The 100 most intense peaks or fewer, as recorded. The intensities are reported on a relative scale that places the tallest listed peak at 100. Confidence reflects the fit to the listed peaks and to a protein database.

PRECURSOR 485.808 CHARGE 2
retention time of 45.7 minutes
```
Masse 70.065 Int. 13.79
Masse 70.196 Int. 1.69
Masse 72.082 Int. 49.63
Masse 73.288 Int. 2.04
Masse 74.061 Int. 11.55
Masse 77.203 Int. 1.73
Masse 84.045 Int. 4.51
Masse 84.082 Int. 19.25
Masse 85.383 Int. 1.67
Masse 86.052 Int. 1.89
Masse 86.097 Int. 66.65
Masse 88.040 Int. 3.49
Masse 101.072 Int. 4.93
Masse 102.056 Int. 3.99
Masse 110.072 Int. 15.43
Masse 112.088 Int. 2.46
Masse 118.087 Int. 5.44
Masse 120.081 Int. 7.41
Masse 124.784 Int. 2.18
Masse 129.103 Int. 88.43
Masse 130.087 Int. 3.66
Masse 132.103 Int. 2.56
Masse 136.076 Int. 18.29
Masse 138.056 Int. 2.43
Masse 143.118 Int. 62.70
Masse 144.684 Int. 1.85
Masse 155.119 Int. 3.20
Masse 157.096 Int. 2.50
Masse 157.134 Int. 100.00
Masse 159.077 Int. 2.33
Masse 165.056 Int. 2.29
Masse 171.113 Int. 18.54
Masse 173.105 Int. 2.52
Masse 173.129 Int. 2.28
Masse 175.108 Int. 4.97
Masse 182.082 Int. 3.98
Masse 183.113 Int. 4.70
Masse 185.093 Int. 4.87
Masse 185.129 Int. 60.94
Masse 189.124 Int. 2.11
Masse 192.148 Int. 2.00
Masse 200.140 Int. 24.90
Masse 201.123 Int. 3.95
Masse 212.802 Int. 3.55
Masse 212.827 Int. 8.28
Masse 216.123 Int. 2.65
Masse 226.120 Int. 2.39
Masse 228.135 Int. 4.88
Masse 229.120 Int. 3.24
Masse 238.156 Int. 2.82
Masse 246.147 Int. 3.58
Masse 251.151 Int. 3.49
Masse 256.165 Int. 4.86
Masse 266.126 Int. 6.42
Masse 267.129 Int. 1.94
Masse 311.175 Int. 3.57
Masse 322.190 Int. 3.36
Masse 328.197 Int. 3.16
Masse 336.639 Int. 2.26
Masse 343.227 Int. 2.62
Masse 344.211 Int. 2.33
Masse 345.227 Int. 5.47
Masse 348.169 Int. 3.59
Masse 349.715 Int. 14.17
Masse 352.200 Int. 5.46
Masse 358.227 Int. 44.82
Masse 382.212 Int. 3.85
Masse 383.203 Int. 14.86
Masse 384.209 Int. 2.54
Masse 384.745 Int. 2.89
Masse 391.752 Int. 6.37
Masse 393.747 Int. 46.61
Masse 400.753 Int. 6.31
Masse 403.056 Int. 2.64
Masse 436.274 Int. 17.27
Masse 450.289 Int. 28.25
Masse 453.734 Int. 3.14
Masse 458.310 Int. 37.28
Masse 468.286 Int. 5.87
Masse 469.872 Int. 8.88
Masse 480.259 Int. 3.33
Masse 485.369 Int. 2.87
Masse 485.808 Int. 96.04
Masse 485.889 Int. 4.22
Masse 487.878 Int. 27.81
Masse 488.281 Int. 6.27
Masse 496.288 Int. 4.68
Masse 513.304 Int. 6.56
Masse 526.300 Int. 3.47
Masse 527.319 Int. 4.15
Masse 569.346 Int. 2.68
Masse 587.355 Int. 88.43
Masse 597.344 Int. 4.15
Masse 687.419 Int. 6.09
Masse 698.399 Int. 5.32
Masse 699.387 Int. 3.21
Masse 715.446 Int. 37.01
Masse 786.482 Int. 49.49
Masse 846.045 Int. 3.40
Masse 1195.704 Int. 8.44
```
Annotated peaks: 118.087 = y1; 189.124 = y2; 345.227 = y3; 458.310 = y4; 587.355 = y5; 715.446 = y6; 358.227 = y6++; 786.482 = y7; 393.747 = y7++; 450.289 = y8++; 185.129 = b2; 256.165 = b3; 513.304 = b5; 391.752 = b7++; 171.113 = y2-H2O; 328.197 = y3-NH3; 569.346 = y5-H2O; 349.715 = y6-NH3++; 384.745 = y7-H2O++; 238.156 = b3-H2O; 157.134 = a2; 485.808 = precursor++; 200.140 = internal-AK; 72.082 = Imm-V; 84.045 = Imm-E-H2O; 84.082 = Imm-K-NH3; 86.097 = Imm-L/I; 102.056 = Imm-E; 112.088 = Imm-R-NH3
Candidate: ALAKELRAV (confident, 99%)
Mods: none | Elemental formula: C43H79N13O12 | Theoretical neutral mass: 969.5971 Da | Share of listed intensity explained: 62% | Backbone bonds with an ion: 8 of 8 | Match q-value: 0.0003 | From protein: Mitogen-activated protein kinase kinase kinase kinase 4 (MAP4K4, O95819)

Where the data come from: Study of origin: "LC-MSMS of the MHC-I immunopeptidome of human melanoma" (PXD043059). The sample was sourced from Homo sapiens. Recorded for this sample: extract: MHC class I immunoprecipitated peptides. Protease: none. The spectra were recorded on orbitrap.